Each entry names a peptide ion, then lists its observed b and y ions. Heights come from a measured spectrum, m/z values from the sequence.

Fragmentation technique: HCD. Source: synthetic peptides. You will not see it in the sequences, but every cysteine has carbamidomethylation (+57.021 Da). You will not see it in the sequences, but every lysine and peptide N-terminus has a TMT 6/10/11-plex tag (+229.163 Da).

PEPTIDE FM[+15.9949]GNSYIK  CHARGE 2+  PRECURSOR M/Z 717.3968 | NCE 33
mz:376.2757 h:999 annotation:y1
mz:377.2386 h:619 annotation:b1
mz:489.3598 h:330 annotation:y2
mz:524.2740 h:120 annotation:b2
mz:581.2955 h:30 annotation:b3
mz:652.4232 h:200 annotation:y3
mz:695.3384 h:50 annotation:b4
mz:739.4551 h:150 annotation:y4
mz:782.3704 h:50 annotation:b5
mz:853.4981 h:70 annotation:y5
mz:910.5195 h:200 annotation:y6
mz:945.4338 h:70 annotation:b6
mz:1057.5549 h:60 annotation:y7
mz:1058.5178 h:80 annotation:b7

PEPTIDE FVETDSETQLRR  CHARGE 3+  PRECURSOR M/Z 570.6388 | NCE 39
mz:166.1137 h:10 annotation:y2^2+
mz:175.1190 h:559 annotation:y1
mz:222.6557 h:20 annotation:y3^2+
mz:286.6850 h:40 annotation:y4^2+
mz:331.2201 h:30 annotation:y2
mz:337.2088 h:420 annotation:y5^2+
mz:377.2386 h:290 annotation:b1
mz:401.7301 h:30 annotation:y6^2+
mz:444.3041 h:30 annotation:y3
mz:445.2462 h:999 annotation:y7^2+
mz:476.3070 h:280 annotation:b2
mz:502.7596 h:20 annotation:y8^2+
mz:553.2834 h:120 annotation:y9^2+
mz:572.3627 h:20 annotation:y4
mz:605.3496 h:260 annotation:b3
mz:617.8047 h:30 annotation:y10^2+
mz:667.3389 h:70 annotation:y11^2+
mz:673.4104 h:30 annotation:y5
mz:706.3973 h:60 annotation:b4
mz:768.3988 h:80 annotation:b11^2+
mz:821.4243 h:240 annotation:b5
mz:889.4850 h:20 annotation:y7
mz:908.4563 h:50 annotation:b6
mz:1037.4989 h:30 annotation:b7

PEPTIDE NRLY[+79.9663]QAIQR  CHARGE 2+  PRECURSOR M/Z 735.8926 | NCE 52
mz:175.1190 h:999 annotation:y1
mz:303.1775 h:220 annotation:y2
mz:344.2131 h:260 annotation:b1
mz:416.2616 h:90 annotation:y3
mz:428.7176 h:210 annotation:b4^2+
mz:487.2987 h:80 annotation:y4
mz:492.7469 h:170 annotation:b5^2+
mz:500.3142 h:150 annotation:b2
mz:613.3983 h:30 annotation:b3
mz:615.3573 h:50 annotation:y5
mz:856.4280 h:40 annotation:b4
mz:858.3870 h:20 annotation:y6
mz:971.4710 h:10 annotation:y7
mz:984.4866 h:40 annotation:b5

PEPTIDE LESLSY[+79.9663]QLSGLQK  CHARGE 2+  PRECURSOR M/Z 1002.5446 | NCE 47
mz:343.2543 h:789 annotation:b1
mz:376.2757 h:649 annotation:y1
mz:472.2969 h:999 annotation:b2
mz:504.3343 h:260 annotation:y2
mz:559.3289 h:769 annotation:b3
mz:617.4184 h:60 annotation:y3
mz:672.4130 h:430 annotation:b4
mz:674.4398 h:140 annotation:y4
mz:759.4450 h:330 annotation:b5
mz:761.4719 h:200 annotation:y5
mz:874.5559 h:40 annotation:y6
mz:1002.4747 h:70 annotation:b6
mz:1130.5332 h:50 annotation:b7

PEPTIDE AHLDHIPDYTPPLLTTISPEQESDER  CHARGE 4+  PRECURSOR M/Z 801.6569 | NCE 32
mz:175.1190 h:122 annotation:y1
mz:304.1616 h:268 annotation:y2
mz:402.2217 h:512 annotation:b5^2+
mz:419.1885 h:24 annotation:y3
mz:458.7637 h:292 annotation:b6^2+
mz:464.9085 h:49 annotation:b10^3+
mz:495.2122 h:268 annotation:y8^2+
mz:497.2594 h:122 annotation:b11^3+
mz:506.2205 h:73 annotation:y4
mz:529.6104 h:73 annotation:b12^3+
mz:538.7281 h:171 annotation:y9^2+
mz:564.8036 h:73 annotation:b8^2+
mz:604.9997 h:49 annotation:b14^3+
mz:635.2631 h:73 annotation:y5
mz:638.6823 h:24 annotation:b15^3+
mz:646.3353 h:97 annotation:b9^2+
mz:666.3773 h:195 annotation:b4
mz:672.3648 h:24 annotation:b16^3+
mz:696.8591 h:390 annotation:b10^2+
mz:745.3855 h:97 annotation:b11^2+
mz:763.3217 h:122 annotation:y6
mz:793.9119 h:73 annotation:b12^2+
mz:803.4362 h:171 annotation:b5
mz:850.4539 h:804 annotation:b13^2+
mz:906.4547 h:49 annotation:y16^2+
mz:906.9959 h:219 annotation:b14^2+
mz:916.5202 h:390 annotation:b6
mz:957.5198 h:73 annotation:b15^2+
mz:989.4171 h:999 annotation:y8
mz:1076.4491 h:999 annotation:y9
mz:1128.6000 h:49 annotation:b8
mz:1189.5331 h:219 annotation:y10
mz:1290.5808 h:97 annotation:y11
mz:1391.6285 h:97 annotation:y12
mz:1392.7109 h:195 annotation:b10

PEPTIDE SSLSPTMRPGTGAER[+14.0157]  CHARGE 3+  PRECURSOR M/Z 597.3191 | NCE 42
mz:189.1346 h:909 annotation:y1
mz:317.2022 h:140 annotation:b1
mz:351.1825 h:70 annotation:y7^2+
mz:404.2343 h:250 annotation:b2
mz:446.2358 h:90 annotation:y4
mz:494.7533 h:30 annotation:y9^2+
mz:517.3184 h:360 annotation:b3
mz:545.2999 h:100 annotation:b8^2+
mz:547.2834 h:60 annotation:y5
mz:593.8035 h:80 annotation:y11^2+
mz:604.3503 h:709 annotation:b4
mz:637.3195 h:70 annotation:y12^2+
mz:693.8616 h:40 annotation:y13^2+
mz:701.3577 h:999 annotation:y7
mz:736.8901 h:60 annotation:b13^2+
mz:737.3776 h:160 annotation:y14^2+
mz:801.4114 h:120 annotation:b14^2+
mz:802.4508 h:210 annotation:b6
mz:933.4913 h:40 annotation:b7

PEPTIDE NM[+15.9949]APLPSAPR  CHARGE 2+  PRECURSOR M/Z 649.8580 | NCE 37
mz:175.1190 h:298 annotation:y1
mz:272.1717 h:389 annotation:y2
mz:343.2088 h:182 annotation:y3
mz:344.2131 h:688 annotation:b1
mz:430.2408 h:39 annotation:y4
mz:491.2485 h:221 annotation:b2
mz:527.2936 h:441 annotation:y5
mz:562.2856 h:324 annotation:b3
mz:640.3777 h:65 annotation:y6
mz:659.3384 h:52 annotation:b4
mz:737.4304 h:999 annotation:y7
mz:772.4225 h:415 annotation:b5
mz:808.4676 h:571 annotation:y8
mz:955.5030 h:52 annotation:y9
mz:956.5073 h:91 annotation:b7
mz:1027.5444 h:104 annotation:b8